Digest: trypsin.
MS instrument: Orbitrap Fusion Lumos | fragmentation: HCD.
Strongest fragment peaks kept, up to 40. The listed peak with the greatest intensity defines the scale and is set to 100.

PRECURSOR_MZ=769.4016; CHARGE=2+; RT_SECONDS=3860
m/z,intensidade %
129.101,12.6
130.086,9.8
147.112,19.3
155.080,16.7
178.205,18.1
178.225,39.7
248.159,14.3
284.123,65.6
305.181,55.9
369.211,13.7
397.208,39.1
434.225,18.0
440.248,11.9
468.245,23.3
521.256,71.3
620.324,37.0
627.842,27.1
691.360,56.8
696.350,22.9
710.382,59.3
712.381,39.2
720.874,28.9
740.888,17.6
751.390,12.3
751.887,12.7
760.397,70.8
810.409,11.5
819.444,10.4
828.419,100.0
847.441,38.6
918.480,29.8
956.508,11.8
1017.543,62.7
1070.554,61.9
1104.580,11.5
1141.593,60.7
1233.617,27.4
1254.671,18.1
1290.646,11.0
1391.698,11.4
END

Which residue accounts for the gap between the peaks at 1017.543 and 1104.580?
Difference 87.037, in line with serine (S) (residue mass 87.032).

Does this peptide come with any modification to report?
Yes; a diglycine remnant of ubiquitin on K6.

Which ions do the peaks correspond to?
* 147.112 = y1
* 248.159 = y2
* 305.181 = y3
* 434.225 = y4
* 521.256 = y5
* 620.324 = y6
* 691.360 = y7
* 828.419 = y8
* 1070.554 = y9
* 1141.593 = y10
* 1254.671 = y11
* 627.842 = y11²⁺
* 720.874 = y13²⁺
* 155.080 = b2
* 284.123 = b3
* 397.208 = b4
* 468.245 = b5
* 710.382 = b6
* 847.441 = b7
* 918.480 = b8
* 1017.543 = b9
* 1104.580 = b10
* 1233.617 = b11
* 1290.646 = b12
* 1391.698 = b13
* 696.350 = b13²⁺
* 129.101 = y1-H2O
* 130.086 = y1-NH3
* 810.409 = y8-H2O
* 369.211 = a4
* 440.248 = a5
* 819.444 = a7
* 760.397 = precursor-H2O²⁺

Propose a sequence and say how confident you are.
PGELAK(gg)HAVSEGTK
Confidence in the match: 99%
Runners-up: n/a